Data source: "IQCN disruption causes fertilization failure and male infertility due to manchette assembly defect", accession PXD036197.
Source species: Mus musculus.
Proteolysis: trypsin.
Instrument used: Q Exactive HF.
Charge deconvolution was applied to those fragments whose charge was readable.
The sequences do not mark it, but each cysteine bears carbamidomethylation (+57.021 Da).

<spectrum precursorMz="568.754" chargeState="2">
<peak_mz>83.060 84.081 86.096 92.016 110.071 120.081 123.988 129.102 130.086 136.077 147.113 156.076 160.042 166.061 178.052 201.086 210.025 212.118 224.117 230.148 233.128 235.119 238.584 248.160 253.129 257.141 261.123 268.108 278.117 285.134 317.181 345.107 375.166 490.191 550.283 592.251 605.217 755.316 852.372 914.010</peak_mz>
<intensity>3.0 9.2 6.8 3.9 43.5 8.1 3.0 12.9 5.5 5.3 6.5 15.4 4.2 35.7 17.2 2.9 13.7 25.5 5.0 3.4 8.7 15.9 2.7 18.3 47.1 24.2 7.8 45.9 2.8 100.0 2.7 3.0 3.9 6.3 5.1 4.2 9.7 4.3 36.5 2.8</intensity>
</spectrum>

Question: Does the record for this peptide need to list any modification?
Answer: Modifications to report: none.

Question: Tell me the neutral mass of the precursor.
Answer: Evaluating 2 × (m/z − 1.00728) gives 1135.493 Da.

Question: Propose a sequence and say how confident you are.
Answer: FHPYNDDTK
Confidence in the match: very high

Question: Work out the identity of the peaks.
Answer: 147.113 y1 +K; 248.160 y2 +T; 592.251 y5 +NDD; 755.316 y6 +Y; 852.372 y7 +P; 285.134 b2 +FH; 129.102 y1-H2O; 130.086 y1-NH3; 230.148 y2-H2O; 257.141 a2; 233.128 int PY-CO; 235.119 int HP; 261.123 int PY; 375.166 int PYN; 490.191 int PYND; 605.217 int PYNDD; 84.081 imm K-NH3; 110.071 imm H; 120.081 imm F; 136.077 imm Y